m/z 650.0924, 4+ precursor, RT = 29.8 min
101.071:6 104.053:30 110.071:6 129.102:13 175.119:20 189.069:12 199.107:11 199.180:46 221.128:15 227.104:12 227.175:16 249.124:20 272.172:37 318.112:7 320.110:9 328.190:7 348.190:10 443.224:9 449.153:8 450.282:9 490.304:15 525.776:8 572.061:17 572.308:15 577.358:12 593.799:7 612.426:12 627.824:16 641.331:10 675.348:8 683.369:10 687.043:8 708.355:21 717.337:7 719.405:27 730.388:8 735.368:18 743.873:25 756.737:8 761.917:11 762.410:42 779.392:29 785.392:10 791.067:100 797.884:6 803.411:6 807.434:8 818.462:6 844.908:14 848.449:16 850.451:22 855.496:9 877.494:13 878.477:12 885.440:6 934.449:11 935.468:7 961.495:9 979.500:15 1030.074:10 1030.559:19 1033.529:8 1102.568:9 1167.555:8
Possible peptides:
  LLPLRNAMMAAGQQSHALEDFKR (fairly high)
Modifications: none
Monoisotopic mass: 2596.3366 Da
Error: +1.5 ppm
Share of listed intensity explained: 38%
Backbone bonds with an ion: 10 of 22
Protein: Tetratricopeptide repeat protein (Amuc_0965, B2UQR2)
Precursor neutral mass: 2596.340 Da
Peak annotations: 101.071 [imm Q] | 104.053 [imm M] | 110.071 [imm H] | 175.119 [y1] | 199.180 [a2] | 227.175 [b2] | 450.282 [y3] | 683.369 [int PLRNAM] | 708.355 [y12++] | 743.873 [y13++] | 779.392 [y14++] | 791.067 [y21+++] | 807.434 [y6] | 844.908 [y15++] | 878.477 [y7] | 1102.568 [y9]
Another precursor seems to contribute: MGMEMGTAPFVK (2+, m/z 649.80): 189.069 [b2] | 320.110 [b3] | 449.153 [b4] | 490.304 [y4] | 719.405 [y7] | 850.451 [y8] | 1167.555 [y11]

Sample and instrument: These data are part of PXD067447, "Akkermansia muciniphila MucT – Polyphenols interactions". The sample originates from Akkermansia muciniphila ATCC BAA-835. The peptides come from proteins digested with trypsin. Which instrument and fragmentation? Orbitrap Exploris 480 and HCD.